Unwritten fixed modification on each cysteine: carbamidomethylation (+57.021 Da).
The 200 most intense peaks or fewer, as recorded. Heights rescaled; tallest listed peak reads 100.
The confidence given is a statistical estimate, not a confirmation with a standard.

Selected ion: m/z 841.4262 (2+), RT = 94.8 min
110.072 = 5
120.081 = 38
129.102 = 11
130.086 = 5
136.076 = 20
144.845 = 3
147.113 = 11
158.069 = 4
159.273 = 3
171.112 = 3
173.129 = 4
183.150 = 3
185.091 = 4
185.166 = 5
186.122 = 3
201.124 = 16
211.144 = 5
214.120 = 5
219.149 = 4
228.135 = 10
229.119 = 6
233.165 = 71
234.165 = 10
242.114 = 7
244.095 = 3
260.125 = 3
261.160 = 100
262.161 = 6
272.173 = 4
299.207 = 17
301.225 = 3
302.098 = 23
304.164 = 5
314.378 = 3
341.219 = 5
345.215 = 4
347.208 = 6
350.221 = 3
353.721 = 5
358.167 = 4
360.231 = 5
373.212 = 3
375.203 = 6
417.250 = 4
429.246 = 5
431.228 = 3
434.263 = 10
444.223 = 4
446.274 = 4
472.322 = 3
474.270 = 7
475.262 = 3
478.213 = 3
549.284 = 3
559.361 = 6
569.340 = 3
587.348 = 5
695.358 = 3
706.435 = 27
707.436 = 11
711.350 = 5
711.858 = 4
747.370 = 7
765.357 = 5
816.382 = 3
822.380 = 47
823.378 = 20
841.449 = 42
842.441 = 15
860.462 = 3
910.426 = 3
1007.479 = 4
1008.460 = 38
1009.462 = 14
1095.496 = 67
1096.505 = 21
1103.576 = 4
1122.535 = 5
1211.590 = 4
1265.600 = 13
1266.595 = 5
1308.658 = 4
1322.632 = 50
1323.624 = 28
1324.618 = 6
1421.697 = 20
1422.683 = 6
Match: LFVGGLSWGTDDSSLK
Reliability: 0.99
Other possibilities: none close
Precursor mass error: +1.2 ppm | Bonds covered: 11 of 15 | Neutral mass: 1680.838 Da
Peak identities:
y(1) 147.11
y(4) 434.26
y(5) 549.28
y(7) 765.36
y(8) 822.38
y(9) 1008.46
y(10) 1095.50
y(12) 1265.60
y(13) 1322.63
y(14) 1421.70
y(14)^2 711.35
b(2) 261.16
b(3) 360.23
b(4) 417.25
b(5) 474.27
b(6) 587.35
b(8) 860.46
y(1)-H2O 129.10
y(1)-NH3 130.09
b(6)-H2O 569.34
a(2) 233.17
a(5) 446.27
a(6) 559.36
internal-GL 171.11
internal-LS-CO 173.13
internal-LS 201.12
internal-VGG 214.12
internal-GGL 228.14
internal-FVG 304.16
internal-GLSW 444.22
imm. F 120.08
a(2) isotope 234.17
b(2) isotope 262.16
y(14)^2 isotope 711.86
y(8) isotope 823.38
y(9) isotope 1009.46
y(10) isotope 1096.51
y(12) isotope 1266.60

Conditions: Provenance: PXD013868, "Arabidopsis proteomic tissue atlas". Taxon: Arabidopsis thaliana. Recorded for this sample: strain: Columbia-0; genotype: wild type. Proteins were subjected to digestion with trypsin. The measurements used Q Exactive HF as the mass spectrometer and HCD for fragmentation.